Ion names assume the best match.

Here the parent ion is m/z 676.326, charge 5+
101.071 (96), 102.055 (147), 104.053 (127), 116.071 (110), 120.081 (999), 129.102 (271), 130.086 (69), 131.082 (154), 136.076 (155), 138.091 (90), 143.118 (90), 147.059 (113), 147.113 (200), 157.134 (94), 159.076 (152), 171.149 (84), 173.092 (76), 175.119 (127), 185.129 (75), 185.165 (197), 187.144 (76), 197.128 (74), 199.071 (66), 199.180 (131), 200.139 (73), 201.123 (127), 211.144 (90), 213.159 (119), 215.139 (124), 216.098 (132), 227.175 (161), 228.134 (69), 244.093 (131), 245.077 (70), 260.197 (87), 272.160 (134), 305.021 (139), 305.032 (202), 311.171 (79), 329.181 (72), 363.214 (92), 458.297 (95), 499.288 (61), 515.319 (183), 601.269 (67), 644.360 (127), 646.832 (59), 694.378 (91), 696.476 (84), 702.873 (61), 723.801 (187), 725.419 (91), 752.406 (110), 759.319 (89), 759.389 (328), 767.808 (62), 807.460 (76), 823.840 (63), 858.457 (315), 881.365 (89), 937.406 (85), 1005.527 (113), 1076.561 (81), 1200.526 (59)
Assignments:
| m/z | ion |
|---|---|
| 147.11 | y1+ |
| 260.20 | y2+ |
| 458.30 | y4+ |
| 515.32 | y5+ |
| 644.36 | y6+ |
| 759.39 | y7+ |
| 858.46 | y8+ |
| 1005.53 | y9+ |
| 1076.56 | y10+ |
| 702.87 | y13++ |
| 752.41 | y14++ |
| 159.08 | b2+ |
| 272.16 | b3+ |
| 1200.53 | b11+ |
| 881.37 | b16++ |
| 129.10 | y1-H2O+ |
| 130.09 | y1-NH3+ |
| 131.08 | a2+ |
| 157.13 | internal-AI-CO |
| 185.13 | internal-AI |
| 185.17 | internal-LV-CO |
| 187.14 | internal-TL-CO |
| 197.13 | internal-TL-H2O |
| 200.14 | internal-NL-CO |
| 201.12 | internal-IS |
| 213.16 | internal-LV |
| 215.14 | internal-TL |
| 216.10 | internal-SQ |
| 228.13 | internal-NL |
| 245.08 | internal-DE |
| 311.17 | internal-ISQ-H2O |
| 329.18 | internal-ISQ |
| 101.07 | imm Q |
| 102.06 | imm E |
| 104.05 | imm M |
| 120.08 | imm F |
| 136.08 | imm Y |
Possible sequences:
1. SAIANAEHNYEM[Oxidation]DANNLVISQAFVDEGPTLK: very high
PTMs: oxidation on M12
Elemental formula: C145H225N39O52S
Matched intensity: 67%
Bonds covered: 15 of 30
Protein match: Large ribosomal subunit protein uL22 (rplV, P42060)
Protein positions: 53-83
Precursor neutral mass: 3376.594 Da

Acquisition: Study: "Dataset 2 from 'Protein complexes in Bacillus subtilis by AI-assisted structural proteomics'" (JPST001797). Origin (species): Bacillus subtilis subsp. subtilis str. 168. Enzyme used for proteolysis: trypsin. The mass spectrometer was Q Exactive HF.